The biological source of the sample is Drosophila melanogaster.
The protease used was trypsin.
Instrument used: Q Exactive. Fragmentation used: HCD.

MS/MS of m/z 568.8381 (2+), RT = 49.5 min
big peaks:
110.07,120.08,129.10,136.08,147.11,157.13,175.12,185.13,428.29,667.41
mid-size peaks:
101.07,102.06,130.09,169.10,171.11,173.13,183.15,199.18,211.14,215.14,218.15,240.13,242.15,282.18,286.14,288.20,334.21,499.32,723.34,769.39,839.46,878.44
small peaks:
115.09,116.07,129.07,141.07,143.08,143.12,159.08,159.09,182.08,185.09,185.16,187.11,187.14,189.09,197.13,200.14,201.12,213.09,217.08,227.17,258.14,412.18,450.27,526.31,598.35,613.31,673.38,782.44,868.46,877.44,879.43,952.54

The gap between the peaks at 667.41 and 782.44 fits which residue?
The gap equals 115.03 and corresponds to aspartate (D), which has a residue mass of 115.03.

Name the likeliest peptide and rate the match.
ALLGDPAAPIAK (99%)

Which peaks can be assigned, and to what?
y1-H2O+ = 129.10, y1-NH3+ = 130.09, y1+ = 147.11, a2+ = 157.13, b2+ = 185.13, y2-H2O+ = 200.14, y2-NH3+ = 201.12, y2+ = 218.15, int PAA = 240.13, int API = 282.18, int LGD = 286.14, y7++ = 334.21, y4+ = 428.29, int PAAPI = 450.27, y5+ = 499.32, y7+ = 667.41, y8+ = 782.44, y9+ = 839.46, y10+ = 952.54

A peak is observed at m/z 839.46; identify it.
m/z 839.46 represents y9+, namely the last 9 residues (GDPAAPIAK), charge 1+.